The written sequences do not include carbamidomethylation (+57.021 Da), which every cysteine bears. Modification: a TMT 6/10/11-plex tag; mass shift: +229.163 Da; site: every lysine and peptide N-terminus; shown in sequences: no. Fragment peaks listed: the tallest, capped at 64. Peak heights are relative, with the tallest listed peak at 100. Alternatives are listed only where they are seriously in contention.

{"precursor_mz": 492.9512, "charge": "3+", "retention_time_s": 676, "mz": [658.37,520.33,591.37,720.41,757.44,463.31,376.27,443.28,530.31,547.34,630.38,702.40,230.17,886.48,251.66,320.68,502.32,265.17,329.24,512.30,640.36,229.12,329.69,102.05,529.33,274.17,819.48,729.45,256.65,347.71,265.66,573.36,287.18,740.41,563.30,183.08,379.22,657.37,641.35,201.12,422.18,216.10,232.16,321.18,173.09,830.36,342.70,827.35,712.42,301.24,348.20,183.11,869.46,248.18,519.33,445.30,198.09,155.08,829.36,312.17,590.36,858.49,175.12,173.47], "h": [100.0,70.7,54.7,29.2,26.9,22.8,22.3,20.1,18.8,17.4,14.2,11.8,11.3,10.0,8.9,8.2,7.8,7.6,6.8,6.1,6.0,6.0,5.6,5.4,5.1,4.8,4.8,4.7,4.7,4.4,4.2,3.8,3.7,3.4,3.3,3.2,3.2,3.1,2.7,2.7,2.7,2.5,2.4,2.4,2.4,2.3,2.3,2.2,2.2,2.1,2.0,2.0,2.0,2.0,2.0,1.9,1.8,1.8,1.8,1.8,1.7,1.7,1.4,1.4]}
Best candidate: VNSQVEAGSK
Estimated confidence: secure
Mods: only the fixed ones; Calculated mass: 1475.8350 Da; Precursor mass error: -2.2 ppm; Share of listed intensity explained: 82%; Bond coverage: 9 of 9; Protein: Mitochondrial outer membrane protein porin (CTHT_0063120, G0SEB1); Residues: 197-206; Precursor neutral mass: 1475.832 Da; Residues the ladder does not order: none
Annotated peaks: y1 = 376.27, y2 = 463.31, y2(2+) = 232.16, y3 = 520.33, y4 = 591.37, y5 = 720.41, y6 = 819.48, b1 = 329.24, b2 = 443.28, b3 = 530.31, b4 = 658.37, b5 = 757.44, b6 = 886.48, y2-H2O = 445.30, y3-H2O(2+) = 251.66, y4-H2O = 573.36, y4-H2O(2+) = 287.18, y5-H2O = 702.40, b3-H2O = 512.30, b4-H2O = 640.36, b5-NH3 = 740.41, b6-NH3 = 869.46, a1 = 301.24, a3 = 502.32, a4 = 630.38, a5 = 729.45, a6 = 858.49, SQ-H2O internal = 198.09, VE-CO internal = 201.12, SQ internal = 216.10, VE internal = 229.12, imm(E) = 102.05, intact tag = 230.17

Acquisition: Sample: Thermochaetoides thermophila. Recorded for this sample: strain: CGMCC 3.17990; material: mycelium; medium: CCM medium; time: 3 days growth; temperature: 30, 50 and 55 °C mixed in one TMT set; fraction: 17. Digestion protease: trypsin. Note that the data were acquired on Q Exactive Plus with HCD fragmentation.